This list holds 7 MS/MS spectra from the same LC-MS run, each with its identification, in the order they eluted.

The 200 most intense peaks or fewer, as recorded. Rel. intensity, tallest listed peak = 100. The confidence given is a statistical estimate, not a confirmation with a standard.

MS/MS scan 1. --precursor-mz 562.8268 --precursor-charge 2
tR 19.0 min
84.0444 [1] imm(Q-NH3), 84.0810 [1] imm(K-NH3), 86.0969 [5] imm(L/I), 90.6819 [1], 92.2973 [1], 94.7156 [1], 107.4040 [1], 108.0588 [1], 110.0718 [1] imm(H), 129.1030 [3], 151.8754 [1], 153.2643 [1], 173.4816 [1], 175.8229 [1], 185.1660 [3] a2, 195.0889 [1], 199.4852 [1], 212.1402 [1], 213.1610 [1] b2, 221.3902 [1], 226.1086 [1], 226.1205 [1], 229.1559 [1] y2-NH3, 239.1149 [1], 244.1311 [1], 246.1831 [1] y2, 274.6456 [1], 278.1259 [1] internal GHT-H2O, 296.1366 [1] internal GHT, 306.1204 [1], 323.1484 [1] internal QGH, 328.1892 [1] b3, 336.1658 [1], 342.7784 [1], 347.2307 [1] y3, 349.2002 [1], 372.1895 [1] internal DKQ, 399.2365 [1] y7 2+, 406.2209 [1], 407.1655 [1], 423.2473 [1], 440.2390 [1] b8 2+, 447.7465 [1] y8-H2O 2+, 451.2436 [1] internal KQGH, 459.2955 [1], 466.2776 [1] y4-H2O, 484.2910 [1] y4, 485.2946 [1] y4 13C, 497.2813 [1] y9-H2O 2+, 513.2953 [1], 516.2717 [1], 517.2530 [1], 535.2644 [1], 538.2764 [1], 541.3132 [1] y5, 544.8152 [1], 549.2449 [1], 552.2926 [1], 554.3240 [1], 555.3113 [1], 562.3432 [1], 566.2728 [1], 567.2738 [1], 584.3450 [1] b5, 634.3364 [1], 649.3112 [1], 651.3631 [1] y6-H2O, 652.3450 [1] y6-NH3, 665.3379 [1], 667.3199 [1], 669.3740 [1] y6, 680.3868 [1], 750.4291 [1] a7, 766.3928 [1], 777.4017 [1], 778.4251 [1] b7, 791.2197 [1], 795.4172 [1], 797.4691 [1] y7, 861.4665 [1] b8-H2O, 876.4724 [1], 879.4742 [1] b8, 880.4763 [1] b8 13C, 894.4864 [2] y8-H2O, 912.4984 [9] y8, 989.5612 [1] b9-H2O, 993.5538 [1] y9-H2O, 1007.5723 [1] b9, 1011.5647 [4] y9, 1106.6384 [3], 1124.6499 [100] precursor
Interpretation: IVDKQGHTKV
ID confidence: almost certain
Could also be: n/a
Cleavages seen: 9 of 9

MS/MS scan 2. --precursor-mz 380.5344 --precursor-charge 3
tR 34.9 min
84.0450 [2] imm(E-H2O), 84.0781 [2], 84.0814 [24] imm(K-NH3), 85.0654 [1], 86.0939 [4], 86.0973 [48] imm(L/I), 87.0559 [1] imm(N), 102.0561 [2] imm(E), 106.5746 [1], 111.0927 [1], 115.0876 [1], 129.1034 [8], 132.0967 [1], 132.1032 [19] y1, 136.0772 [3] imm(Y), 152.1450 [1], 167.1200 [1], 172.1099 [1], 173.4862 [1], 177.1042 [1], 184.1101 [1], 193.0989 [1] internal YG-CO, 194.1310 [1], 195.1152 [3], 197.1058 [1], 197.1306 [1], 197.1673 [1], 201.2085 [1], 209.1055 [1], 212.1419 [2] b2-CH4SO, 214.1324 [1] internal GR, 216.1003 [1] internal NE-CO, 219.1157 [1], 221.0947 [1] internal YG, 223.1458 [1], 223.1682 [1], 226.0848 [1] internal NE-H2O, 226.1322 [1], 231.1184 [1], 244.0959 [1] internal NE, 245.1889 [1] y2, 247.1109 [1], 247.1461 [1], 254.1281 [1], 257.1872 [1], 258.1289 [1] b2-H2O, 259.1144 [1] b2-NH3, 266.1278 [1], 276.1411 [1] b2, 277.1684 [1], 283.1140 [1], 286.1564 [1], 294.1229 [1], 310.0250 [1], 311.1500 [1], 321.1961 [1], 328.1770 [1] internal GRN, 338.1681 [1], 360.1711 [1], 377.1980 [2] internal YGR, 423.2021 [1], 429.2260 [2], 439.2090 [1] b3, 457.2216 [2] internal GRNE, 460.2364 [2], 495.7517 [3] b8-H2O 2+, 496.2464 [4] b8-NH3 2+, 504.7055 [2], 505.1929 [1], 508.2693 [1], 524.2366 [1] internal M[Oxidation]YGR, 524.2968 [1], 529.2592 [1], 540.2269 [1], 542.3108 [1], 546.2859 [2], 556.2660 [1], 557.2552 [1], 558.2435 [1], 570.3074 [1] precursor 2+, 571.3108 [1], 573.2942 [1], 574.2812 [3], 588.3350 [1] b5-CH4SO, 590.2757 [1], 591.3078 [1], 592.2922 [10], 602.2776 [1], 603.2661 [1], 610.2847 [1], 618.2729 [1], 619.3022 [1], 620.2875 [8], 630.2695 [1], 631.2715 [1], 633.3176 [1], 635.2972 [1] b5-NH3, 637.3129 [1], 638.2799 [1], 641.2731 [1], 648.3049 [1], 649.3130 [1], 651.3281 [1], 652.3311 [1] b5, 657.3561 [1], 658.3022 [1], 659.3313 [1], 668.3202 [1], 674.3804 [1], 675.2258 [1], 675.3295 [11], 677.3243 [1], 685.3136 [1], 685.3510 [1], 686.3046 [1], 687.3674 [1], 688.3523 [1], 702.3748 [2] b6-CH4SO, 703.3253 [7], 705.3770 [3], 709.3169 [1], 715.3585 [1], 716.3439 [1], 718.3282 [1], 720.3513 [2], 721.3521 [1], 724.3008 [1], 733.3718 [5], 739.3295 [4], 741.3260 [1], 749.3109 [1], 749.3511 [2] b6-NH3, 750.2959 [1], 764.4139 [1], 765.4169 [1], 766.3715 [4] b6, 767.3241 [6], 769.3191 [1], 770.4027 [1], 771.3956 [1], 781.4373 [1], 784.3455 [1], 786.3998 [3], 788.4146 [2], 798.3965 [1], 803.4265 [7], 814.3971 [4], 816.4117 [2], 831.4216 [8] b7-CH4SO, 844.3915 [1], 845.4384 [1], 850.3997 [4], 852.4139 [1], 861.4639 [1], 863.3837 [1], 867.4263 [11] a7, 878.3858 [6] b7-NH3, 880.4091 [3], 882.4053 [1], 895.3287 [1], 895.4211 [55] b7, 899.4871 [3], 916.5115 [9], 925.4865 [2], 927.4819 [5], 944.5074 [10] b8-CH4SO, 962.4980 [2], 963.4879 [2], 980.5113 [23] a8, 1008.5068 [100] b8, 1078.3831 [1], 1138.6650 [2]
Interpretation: KM[Oxidation]YGRNELI
ID confidence: highly likely
Could also be: n/a
Cleavages seen: 6 of 8

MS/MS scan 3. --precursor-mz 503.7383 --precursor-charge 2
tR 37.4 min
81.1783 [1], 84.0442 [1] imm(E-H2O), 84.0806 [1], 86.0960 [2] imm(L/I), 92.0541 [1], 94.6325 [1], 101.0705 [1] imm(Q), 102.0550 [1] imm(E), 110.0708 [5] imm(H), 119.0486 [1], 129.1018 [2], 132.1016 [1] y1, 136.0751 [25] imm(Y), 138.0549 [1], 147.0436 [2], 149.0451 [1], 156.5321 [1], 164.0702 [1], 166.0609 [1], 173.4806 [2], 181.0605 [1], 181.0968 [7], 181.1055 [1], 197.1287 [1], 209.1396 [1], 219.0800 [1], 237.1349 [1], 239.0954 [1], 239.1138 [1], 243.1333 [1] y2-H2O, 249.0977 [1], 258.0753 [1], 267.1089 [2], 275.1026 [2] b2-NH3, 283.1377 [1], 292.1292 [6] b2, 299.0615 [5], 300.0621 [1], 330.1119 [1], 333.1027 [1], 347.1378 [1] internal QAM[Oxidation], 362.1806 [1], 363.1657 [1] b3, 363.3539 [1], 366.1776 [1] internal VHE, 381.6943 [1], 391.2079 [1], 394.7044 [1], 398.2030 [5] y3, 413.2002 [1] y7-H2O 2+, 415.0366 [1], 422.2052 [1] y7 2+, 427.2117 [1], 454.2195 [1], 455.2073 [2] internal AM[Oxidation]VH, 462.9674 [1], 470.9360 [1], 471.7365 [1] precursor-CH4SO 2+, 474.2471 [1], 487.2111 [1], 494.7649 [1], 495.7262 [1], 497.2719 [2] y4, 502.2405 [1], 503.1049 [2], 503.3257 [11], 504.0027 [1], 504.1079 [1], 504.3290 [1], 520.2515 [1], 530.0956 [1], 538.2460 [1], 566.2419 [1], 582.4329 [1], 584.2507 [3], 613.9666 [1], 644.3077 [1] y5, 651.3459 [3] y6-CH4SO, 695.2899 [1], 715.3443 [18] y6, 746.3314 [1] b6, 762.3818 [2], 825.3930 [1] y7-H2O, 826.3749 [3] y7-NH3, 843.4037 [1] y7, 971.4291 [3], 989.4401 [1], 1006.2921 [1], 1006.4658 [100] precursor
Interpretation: YQAM[Oxidation]VHEL
ID confidence: almost certain
Could also be: n/a
Cleavages seen: 7 of 7

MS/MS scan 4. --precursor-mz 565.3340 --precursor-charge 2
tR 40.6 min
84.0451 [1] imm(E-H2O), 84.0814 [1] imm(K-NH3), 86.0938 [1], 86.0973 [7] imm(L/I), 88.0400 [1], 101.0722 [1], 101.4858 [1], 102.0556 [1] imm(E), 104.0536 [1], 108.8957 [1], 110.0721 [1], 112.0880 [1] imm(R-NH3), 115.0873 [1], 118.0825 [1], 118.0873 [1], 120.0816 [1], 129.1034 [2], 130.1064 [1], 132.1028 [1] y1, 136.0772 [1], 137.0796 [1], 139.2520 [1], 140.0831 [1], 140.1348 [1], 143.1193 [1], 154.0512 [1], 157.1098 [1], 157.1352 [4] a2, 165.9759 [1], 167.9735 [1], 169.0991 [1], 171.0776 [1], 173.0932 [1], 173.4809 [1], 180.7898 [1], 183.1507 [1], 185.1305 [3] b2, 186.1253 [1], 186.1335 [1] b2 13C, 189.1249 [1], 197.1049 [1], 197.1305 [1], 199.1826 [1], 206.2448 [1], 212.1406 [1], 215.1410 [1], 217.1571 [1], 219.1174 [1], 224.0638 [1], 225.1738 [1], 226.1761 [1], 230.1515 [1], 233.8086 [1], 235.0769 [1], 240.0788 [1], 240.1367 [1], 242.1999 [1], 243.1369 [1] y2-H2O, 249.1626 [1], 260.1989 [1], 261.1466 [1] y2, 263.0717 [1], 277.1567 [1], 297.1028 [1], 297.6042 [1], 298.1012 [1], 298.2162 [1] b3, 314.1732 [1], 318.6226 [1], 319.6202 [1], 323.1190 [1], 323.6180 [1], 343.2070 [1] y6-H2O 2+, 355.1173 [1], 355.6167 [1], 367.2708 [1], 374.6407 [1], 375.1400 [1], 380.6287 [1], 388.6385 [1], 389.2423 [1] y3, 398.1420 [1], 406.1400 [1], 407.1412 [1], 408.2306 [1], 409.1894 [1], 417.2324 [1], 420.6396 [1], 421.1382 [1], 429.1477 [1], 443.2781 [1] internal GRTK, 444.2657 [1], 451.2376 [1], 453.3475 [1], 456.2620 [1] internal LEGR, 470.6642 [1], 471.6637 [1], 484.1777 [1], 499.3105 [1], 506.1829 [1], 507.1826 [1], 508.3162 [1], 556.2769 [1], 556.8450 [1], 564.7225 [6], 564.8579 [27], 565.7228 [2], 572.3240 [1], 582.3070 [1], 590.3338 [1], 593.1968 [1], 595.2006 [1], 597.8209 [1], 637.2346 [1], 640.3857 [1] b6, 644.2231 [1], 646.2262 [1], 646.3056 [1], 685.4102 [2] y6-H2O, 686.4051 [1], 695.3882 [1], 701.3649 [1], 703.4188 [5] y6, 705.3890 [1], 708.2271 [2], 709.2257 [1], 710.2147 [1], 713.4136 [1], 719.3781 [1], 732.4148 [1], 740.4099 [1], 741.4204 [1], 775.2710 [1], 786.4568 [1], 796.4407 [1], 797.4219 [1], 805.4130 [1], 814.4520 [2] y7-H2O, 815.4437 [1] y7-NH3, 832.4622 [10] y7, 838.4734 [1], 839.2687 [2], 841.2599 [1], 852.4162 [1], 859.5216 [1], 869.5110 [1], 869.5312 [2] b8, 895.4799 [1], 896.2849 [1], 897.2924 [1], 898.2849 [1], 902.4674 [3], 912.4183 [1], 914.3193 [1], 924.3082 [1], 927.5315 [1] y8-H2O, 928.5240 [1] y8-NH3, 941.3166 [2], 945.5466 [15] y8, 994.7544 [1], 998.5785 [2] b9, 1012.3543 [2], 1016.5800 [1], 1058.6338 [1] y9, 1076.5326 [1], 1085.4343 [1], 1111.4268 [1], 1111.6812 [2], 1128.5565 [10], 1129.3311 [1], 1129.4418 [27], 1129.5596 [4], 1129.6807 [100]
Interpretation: ALLEGRTKEL
ID confidence: almost certain
Could also be: n/a
Cleavages seen: 8 of 9

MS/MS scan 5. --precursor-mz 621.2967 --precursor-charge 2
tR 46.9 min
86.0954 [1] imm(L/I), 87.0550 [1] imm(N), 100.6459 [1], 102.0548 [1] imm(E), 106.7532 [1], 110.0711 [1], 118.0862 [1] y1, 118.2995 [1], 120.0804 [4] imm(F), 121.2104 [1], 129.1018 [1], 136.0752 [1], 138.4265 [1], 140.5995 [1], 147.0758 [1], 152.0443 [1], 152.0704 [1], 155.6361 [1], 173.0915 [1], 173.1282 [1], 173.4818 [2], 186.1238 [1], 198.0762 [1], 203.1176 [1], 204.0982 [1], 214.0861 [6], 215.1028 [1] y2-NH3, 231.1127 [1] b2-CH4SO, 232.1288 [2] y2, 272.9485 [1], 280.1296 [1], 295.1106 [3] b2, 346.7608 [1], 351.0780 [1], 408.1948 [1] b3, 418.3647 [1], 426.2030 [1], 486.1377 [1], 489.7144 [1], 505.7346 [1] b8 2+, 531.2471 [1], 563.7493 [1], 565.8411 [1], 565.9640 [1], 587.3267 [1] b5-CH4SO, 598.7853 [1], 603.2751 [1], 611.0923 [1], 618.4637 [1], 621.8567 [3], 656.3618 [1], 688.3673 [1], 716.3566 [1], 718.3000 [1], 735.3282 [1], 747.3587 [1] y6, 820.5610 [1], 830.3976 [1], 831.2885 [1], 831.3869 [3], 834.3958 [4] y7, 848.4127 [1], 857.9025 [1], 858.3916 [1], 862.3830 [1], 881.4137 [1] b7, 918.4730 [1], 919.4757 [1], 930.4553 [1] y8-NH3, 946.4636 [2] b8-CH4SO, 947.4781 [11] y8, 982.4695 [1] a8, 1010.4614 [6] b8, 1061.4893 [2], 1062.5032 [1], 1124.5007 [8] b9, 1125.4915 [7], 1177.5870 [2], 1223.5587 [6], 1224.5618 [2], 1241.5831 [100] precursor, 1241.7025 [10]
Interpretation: FM[Oxidation]ISRETENV
ID confidence: highly likely
Could also be: n/a
Cleavages seen: 6 of 9

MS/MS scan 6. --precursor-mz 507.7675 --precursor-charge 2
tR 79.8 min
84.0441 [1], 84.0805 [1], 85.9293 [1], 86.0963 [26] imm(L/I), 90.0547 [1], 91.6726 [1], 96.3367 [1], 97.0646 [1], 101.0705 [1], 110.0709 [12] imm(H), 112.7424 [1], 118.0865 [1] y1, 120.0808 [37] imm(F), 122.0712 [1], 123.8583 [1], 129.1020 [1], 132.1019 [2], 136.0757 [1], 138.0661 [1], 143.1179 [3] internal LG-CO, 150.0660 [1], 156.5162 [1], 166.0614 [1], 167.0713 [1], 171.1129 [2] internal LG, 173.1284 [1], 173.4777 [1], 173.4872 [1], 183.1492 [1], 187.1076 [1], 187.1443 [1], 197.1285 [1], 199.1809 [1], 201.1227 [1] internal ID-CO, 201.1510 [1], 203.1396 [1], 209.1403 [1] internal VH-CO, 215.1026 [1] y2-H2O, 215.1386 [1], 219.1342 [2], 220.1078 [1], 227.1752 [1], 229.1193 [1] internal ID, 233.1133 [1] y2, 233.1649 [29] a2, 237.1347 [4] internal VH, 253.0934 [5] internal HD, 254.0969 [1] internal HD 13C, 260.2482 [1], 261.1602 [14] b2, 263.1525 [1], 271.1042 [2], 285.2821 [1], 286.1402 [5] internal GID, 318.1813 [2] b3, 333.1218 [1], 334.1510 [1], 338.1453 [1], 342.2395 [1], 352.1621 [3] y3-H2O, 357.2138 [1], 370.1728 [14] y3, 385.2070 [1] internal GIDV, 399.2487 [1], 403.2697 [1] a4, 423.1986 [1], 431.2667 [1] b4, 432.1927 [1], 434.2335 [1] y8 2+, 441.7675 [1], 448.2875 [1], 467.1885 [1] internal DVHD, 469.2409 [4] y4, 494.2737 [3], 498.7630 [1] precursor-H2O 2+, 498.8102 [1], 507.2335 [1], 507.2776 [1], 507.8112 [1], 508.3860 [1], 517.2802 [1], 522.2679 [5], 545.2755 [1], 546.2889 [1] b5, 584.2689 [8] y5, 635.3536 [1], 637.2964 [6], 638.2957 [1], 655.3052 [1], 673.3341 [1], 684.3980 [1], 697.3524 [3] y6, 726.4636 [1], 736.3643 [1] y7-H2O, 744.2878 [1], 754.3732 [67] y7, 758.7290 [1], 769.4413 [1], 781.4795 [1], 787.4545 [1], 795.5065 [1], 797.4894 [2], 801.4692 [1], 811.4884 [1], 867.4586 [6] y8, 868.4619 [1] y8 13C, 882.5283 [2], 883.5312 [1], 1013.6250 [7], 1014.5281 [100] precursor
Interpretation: FLGIDVHDV
ID confidence: almost certain
Could also be: n/a
Cleavages seen: 8 of 8

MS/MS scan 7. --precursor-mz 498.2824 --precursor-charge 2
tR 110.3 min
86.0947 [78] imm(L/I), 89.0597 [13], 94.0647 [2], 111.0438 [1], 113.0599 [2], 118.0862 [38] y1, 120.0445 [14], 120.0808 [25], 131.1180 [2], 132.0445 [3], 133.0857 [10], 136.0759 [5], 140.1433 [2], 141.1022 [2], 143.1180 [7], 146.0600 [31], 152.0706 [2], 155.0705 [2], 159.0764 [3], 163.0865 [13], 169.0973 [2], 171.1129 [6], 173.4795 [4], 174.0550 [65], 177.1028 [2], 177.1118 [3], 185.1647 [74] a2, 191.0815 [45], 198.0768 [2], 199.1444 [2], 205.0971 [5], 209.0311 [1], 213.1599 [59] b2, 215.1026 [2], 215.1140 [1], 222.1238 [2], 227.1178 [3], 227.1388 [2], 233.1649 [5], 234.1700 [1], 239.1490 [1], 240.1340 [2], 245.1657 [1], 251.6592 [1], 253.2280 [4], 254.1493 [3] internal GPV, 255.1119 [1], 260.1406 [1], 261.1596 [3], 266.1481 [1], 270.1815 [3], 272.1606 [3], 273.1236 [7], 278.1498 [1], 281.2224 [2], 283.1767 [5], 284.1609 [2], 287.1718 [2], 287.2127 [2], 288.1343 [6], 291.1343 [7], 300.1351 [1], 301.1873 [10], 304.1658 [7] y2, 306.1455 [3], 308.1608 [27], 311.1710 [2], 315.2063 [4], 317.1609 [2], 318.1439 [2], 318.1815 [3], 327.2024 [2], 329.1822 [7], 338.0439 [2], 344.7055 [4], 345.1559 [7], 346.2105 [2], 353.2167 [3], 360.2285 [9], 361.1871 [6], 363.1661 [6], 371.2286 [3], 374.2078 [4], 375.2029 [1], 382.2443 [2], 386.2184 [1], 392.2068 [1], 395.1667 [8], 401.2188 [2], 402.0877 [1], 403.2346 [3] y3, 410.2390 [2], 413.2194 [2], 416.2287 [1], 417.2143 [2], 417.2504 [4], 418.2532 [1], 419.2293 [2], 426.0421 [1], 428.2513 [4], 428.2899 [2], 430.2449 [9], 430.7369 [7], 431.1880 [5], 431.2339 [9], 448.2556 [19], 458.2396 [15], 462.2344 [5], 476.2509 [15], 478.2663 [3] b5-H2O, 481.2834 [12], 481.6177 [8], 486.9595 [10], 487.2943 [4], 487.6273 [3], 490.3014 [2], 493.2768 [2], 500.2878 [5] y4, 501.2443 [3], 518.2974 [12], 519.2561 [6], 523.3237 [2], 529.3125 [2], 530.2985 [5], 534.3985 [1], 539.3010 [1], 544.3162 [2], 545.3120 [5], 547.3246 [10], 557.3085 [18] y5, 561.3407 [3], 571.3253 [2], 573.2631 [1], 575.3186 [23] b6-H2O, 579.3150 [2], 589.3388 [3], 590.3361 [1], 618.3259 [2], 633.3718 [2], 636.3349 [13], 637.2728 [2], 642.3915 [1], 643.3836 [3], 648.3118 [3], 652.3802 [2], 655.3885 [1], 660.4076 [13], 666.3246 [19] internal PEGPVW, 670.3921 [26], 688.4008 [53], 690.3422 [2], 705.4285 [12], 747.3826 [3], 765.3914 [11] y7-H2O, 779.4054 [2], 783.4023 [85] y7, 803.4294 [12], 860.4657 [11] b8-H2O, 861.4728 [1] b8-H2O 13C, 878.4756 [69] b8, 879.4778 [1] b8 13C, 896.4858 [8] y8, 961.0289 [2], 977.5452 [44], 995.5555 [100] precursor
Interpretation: VLPEGPVWV
ID confidence: almost certain
Could also be: n/a
Cleavages seen: 7 of 8

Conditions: Source species: Homo sapiens. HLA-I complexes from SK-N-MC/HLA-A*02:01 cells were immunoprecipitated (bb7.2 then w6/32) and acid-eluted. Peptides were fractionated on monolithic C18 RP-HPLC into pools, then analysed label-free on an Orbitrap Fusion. Sample preparation did not include digestion with a protease. The mass spectrometer used for acquisition was Orbitrap Fusion.